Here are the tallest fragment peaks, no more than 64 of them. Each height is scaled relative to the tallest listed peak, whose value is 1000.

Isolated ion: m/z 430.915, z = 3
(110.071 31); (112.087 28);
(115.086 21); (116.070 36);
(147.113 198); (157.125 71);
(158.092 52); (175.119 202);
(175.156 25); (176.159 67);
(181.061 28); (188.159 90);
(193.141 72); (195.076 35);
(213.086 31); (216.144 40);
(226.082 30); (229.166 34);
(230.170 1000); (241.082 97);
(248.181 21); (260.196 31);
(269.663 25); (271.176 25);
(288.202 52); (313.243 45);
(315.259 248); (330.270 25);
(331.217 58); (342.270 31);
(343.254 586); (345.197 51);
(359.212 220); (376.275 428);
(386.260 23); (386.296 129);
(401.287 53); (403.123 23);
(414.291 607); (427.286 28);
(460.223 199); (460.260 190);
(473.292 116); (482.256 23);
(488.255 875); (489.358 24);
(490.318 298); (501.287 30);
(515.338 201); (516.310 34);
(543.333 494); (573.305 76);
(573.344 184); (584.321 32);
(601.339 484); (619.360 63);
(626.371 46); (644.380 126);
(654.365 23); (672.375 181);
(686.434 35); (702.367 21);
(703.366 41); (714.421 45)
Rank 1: [TMT6plex]-LAEEENK[TMT6plex] - 98%
Modifications: a TMT 6/10/11-plex tag on the N-terminus and a TMT 6/10/11-plex tag on K7
Explained intensity: 51%
Cleavages seen: 6 of 6
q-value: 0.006
Taxon: Homo sapiens
Annotation:
mz,ion
376.28,y1
490.32,y2
619.36,y3
343.25,b1
414.29,b2
543.33,b3
672.38,b4
473.29,y2-NH3
654.37,b4-H2O
315.26,a1
386.30,a2
515.34,a3
644.38,a4
230.17,cleaved tag

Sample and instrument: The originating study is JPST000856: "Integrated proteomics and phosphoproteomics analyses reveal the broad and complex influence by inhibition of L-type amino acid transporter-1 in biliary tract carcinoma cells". The biological material was derived from Homo sapiens. Sample details: strain: KKU-100; material: biliary tract cancer cells; extract: whole proteome. Digestion was done with trypsin. Run on Q Exactive.